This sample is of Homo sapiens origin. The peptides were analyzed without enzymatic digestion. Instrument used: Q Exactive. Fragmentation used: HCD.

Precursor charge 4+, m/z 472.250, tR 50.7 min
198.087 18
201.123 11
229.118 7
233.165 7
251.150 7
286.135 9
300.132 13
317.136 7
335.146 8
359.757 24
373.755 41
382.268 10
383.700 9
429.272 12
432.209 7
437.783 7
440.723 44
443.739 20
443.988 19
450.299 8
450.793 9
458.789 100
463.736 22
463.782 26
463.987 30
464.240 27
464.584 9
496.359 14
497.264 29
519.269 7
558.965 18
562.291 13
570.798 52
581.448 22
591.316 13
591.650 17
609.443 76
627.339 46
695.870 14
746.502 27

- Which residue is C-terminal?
  That is arginine (R).

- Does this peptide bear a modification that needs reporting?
  Nope.

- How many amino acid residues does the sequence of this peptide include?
  The peptide has 16 residues.

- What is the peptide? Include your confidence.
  {"NPGNLHLFINAYNSRR": "99%"}

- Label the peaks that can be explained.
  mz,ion
383.700,y6++
432.209,y7-NH3++
440.723,y7++
443.739,y15++++
443.988,y15++++ 13C
497.264,y8++
519.269,PGNLH internal
558.965,y14+++
570.798,y9++
591.316,y15+++
591.650,y15+++ 13C
627.339,y10++
695.870,y11++